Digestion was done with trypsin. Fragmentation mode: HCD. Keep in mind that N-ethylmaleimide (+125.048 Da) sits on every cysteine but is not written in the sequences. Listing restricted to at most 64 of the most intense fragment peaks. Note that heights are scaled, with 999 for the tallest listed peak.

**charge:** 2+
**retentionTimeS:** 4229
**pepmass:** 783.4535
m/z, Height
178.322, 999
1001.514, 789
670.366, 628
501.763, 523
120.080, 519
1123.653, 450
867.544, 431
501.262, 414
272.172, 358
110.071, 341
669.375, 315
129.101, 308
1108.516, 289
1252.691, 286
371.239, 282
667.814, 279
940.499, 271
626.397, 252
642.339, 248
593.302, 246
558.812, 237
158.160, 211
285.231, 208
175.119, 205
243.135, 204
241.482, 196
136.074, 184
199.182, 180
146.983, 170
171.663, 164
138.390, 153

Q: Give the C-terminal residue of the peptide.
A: R = arginine.

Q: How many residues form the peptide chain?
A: It contains 14 residues.

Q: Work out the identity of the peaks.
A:
- y1, 175.119
- y2, 272.172
- y3, 371.239
- y6, 626.397
- y8, 867.544
- y10, 1123.653
- y11, 1252.691
- b8, 940.499

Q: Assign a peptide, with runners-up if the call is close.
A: LSLEQQQILAAVPR
Match probability: 0.99

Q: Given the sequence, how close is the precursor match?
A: Referenced to the computed m/z of 783.4541, the error is -0.8 ppm.